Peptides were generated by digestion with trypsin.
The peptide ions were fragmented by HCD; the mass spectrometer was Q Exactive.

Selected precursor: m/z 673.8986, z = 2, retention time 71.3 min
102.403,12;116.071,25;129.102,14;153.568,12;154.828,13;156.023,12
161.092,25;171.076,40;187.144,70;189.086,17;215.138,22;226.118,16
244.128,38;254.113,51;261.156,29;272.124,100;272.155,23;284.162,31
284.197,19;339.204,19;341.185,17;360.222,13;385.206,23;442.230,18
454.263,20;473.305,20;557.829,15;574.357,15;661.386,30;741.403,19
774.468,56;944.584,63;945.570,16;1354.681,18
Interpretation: STTIGILSTLVNK (prob. 99%)
Modified residues: none | Elemental formula: C59H107N15O20 | Mass error: +0.7 ppm | Intensity explained: 66% | Cleavages seen: 8 of 12 | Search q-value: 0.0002 | Precursor neutral mass: 1345.783 Da
Fragment matches: 261.156 = y2; 360.222 = y3; 473.305 = y4; 574.357 = y5; 661.386 = y6; 774.468 = y7; 944.584 = y9; 189.086 = b2; 129.102 = y1-18; 244.128 = y2-17; 171.076 = b2-18; 272.124 = b3-18; 385.206 = b4-18; 442.230 = b5-18; 161.092 = a2; 187.144 = int(TI-28); 215.138 = int(TI); 284.197 = int(IGI)